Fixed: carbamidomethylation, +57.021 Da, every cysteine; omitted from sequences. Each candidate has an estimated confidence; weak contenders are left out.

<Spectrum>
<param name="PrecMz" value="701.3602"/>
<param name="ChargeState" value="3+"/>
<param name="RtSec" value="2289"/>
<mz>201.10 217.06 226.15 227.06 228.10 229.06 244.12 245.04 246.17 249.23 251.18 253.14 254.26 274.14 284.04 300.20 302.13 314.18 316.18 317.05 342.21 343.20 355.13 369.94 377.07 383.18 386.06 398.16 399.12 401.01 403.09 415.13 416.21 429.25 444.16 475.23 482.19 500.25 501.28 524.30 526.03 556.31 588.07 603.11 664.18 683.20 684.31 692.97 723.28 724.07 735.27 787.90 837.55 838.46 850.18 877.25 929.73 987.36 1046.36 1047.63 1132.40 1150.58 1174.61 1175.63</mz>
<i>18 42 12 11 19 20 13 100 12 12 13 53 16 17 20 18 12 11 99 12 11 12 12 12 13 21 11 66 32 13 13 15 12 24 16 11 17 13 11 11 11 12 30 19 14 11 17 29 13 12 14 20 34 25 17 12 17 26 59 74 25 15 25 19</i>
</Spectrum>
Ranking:
1) DEAIVEATVKPVDASSLSDR (prob. 99%)
Mods: none; Error: +2.3 ppm; Matched intensity: 39%; Backbone bonds with an ion: 10 of 19; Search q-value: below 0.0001; Neutral mass: 2101.059 Da; Residues the ladder does not order: D1-E2, E6-V9, V12-D13, S15-L17, S18-R20
Fragment annotation: {"b2": 245.04, "b3": 316.18, "y10": 1046.36, "a2": 217.06, "y16(2+)": 837.55, "y11(2+)": 588.07, "y11": 1174.61, "b4": 429.25, "y15(2+)": 787.90, "y11 13C": 1175.63, "b13(2+)": 684.31, "y18(2+)": 929.73, "y6": 664.18, "y7": 735.27, "a5": 500.25, "y3": 377.07, "y9(2+)": 475.23}

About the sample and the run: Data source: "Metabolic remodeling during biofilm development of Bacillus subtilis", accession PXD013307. Material from Bacillus subtilis subsp. subtilis NCIB 3610 = ATCC 6051 = DSM 10 was analysed. Sample details: strain: NCIB 3610; material: pellicle biofilm cells; time: 28 h. For digestion, trypsin was used. Fragmentation by HCD. Fragments were measured at unit resolution, so match them within 0.5 m/z.